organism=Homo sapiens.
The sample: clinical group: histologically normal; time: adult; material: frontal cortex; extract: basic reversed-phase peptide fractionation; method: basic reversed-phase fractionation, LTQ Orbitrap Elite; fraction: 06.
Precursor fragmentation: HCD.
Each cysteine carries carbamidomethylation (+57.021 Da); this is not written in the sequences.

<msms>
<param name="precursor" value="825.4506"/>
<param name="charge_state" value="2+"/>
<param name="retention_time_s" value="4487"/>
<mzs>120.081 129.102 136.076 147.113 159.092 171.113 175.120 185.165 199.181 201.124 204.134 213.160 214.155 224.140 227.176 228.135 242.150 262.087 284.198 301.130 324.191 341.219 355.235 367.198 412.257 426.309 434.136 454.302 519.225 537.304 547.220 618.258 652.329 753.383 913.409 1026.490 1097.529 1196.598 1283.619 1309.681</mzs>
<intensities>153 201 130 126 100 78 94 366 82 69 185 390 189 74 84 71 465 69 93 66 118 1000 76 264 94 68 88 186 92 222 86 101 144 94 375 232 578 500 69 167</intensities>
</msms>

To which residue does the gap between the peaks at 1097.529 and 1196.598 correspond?
Difference 99.069, in line with valine (V) (residue mass 99.068).

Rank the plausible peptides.
VLQIVAICTN(deam)GLYGK 0.99

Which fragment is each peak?
y1-H2O+ (129.102); imm Y (136.076); y1+ (147.113); internal VA (171.113); a2+ (185.165); y2+ (204.134); b2+ (213.160); internal LQ-CO (214.155); internal LQ (242.150); internal CT (262.087); internal IVA (284.198); b3-NH3+ (324.191); b3+ (341.219); internal LQI (355.235); y3+ (367.198); internal QIVA (412.257); a4+ (426.309); internal CTN(deam)G (434.136); b4+ (454.302); y5+ (537.304); y6+ (652.329); y7+ (753.383); y8+ (913.409); y9+ (1026.490); y10+ (1097.529); y11+ (1196.598); y12+ (1309.681)

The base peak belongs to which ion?
m/z 341.219 is labelled b3+, which refers to the first 3 residues (VLQ), charge 1+.

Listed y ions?
y1, y2, y3, y5, y6, y7, y8, y9, y10, y11 and y12.